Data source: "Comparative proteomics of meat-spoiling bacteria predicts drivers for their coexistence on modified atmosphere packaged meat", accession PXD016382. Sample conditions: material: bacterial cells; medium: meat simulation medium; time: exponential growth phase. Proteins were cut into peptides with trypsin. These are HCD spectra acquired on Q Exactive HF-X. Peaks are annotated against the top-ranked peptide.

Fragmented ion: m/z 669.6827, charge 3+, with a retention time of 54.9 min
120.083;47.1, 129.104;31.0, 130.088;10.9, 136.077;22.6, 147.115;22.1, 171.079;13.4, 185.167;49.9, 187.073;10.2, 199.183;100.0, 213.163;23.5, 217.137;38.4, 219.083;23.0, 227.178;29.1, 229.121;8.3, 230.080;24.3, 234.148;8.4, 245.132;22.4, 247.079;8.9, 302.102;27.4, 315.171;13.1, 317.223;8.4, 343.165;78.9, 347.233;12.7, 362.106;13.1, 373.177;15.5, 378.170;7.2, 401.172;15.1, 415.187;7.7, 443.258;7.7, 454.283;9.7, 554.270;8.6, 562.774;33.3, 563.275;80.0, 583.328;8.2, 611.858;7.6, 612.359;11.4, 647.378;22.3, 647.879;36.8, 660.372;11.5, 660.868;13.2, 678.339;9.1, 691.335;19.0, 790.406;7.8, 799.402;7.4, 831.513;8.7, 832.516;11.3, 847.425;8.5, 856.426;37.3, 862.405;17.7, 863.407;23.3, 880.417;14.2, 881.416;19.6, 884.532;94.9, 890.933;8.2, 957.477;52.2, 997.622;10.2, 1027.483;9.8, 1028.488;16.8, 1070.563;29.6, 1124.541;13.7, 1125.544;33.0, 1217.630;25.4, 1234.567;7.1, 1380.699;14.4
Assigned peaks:
199.183: a2
957.477: y9
120.083: imm F
856.426: y8
129.104: y1-H2O
1070.563: y10
227.178: b2
302.102: int. GED
1217.630: y11
136.077: imm Y
147.115: y1
401.172: int. GEDV
1380.699: y12
130.088: y1-NH3
454.283: y4
317.223: y3
583.328: y5
890.933: y16(2+)
790.406: b7
415.187: int. LGED
799.402: y7
378.170: int. DVY
Potential peptides:
1) LLGEDVYFLTGTDEHGLK (99%)
Matched intensity: 37%
Bonds covered: 11 of 17
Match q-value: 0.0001
Precursor neutral mass: 2006.026 Da
Order taken from the database: G3-V6, T12-D13, G16-L17
Probable co-eluting peptide: NDLIPNLVNTVK, 2+, precursor 670.39. Ions: b2 230.080, b3 343.165, y3 347.233, y8 884.532, y9 997.622